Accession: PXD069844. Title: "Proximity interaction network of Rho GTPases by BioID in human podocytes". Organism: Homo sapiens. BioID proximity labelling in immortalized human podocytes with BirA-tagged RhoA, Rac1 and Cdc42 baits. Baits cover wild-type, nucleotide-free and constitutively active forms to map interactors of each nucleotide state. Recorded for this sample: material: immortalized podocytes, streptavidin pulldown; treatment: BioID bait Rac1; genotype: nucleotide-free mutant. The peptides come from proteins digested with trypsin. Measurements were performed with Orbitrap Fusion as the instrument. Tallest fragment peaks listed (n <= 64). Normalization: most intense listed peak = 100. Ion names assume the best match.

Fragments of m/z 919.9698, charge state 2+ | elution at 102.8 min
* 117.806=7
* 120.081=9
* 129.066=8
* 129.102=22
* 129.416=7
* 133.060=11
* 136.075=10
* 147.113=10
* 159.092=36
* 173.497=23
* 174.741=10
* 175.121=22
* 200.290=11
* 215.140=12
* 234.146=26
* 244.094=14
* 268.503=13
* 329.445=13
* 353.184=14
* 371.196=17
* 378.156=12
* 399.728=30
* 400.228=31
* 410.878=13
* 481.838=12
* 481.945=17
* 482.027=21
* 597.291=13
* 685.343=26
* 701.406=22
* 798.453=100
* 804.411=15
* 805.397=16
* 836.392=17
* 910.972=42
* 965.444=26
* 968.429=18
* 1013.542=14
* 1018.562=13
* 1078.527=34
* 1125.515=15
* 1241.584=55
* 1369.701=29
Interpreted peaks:
136.075 → imm(Y)
175.121 → y1
215.140 → a2
353.184 → b4-H2O
371.196 → b4
685.343 → y11++
836.392 → y7
910.972 → p-H2O++
965.444 → y8
1078.527 → y9
1241.584 → y10
1369.701 → y11
Peptide call: EIGAVKYLEC(cm)SALTQR
Match confidence: high, 90%
Formula: C79H131N21O27S
Cleavages seen: 7 of 15
Source protein: Ras-related C3 botulinum toxin substrate 1 (RAC1, P63000)
Residues: 148-163
Protein's organism: Homo sapiens
Measured neutral mass: 1837.925 Da
Order not shown by the fragments: E1-A4, C10-Q15